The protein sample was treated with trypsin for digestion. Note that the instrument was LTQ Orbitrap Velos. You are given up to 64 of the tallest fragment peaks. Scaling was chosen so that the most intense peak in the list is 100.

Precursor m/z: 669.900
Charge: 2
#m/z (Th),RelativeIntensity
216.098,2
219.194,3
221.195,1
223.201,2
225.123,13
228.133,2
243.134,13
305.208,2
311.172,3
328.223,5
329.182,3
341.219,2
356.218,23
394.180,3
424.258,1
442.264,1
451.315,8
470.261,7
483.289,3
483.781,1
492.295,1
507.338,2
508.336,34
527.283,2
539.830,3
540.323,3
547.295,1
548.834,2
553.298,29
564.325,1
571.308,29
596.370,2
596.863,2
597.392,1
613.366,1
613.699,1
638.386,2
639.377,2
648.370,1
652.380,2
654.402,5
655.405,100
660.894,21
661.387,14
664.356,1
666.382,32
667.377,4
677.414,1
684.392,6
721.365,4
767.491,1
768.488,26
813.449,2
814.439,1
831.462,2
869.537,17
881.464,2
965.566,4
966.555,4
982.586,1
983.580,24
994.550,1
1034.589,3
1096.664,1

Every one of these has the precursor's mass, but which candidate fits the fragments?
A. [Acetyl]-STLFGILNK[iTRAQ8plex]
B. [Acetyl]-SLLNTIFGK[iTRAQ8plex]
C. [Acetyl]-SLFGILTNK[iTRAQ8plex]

Answer: B

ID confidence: confident
Fragment assignments:
ion	m/z
y1	451.315
y2	508.336
y3	655.405
y4	768.488
y5	869.537
y6	983.580
y6(2+)	492.295
y7	1096.664
y7(2+)	548.834
b2	243.134
b3	356.218
b4	470.261
b5	571.308
b6	684.392
b7	831.462
y3-17	638.386
y6-18	965.566
y6-17	966.555
y6-18(2+)	483.289
y6-17(2+)	483.781
y7-18(2+)	539.830
y7-17(2+)	540.323
y8-18(2+)	596.370
y8-17(2+)	596.863
b2-18	225.123
b5-18	553.298
b6-18	666.382
b7-18	813.449
b7-17	814.439
a3	328.223
a4	442.264
precursor-18(2+)	660.894
precursor-17(2+)	661.387
int(NT)	216.098
int(LN)	228.133
int(LNT-18)	311.172
int(LNT)	329.182
int(LLN)	341.219